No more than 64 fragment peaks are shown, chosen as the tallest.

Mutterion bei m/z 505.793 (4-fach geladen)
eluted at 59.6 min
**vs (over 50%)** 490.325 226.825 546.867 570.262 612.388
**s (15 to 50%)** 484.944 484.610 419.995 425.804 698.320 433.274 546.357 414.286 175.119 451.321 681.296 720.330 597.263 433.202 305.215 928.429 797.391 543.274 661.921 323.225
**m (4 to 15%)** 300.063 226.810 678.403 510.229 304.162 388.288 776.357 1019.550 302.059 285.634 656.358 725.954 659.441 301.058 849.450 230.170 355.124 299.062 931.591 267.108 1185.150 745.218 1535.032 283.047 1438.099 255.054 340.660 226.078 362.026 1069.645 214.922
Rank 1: (tmtpro)-LK(tmtpro)ELMVQHEER
Confidence: firm
Next best: -
Elemental formula: C76[13C]14H152N20[15N]4O25S
Calculated mass: 2019.1432 Da
Bonds covered: 9 of 10
Measured neutral mass: 2019.143 Da
Peptide ends: one end was not made by the enzyme
Order not fixed by the main ion series: L1-K2
Identified fragments: y1 175.12, internal HE 267.11, y4(2+) 285.63, y2 304.16, whole tag 305.22, y5-H2O(2+) 340.66, b2(2+) 425.80, y3 433.20, b3(2+) 490.33, b4(2+) 546.87, y4 570.26, b5(2+) 612.39, b6(2+) 661.92, y5-NH3 681.30, y5 698.32, b7(2+) 725.95, y6 797.39, y7 928.43

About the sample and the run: Peptides were produced with trypsin as the protease. Measurements were performed with Orbitrap Fusion Lumos as the instrument.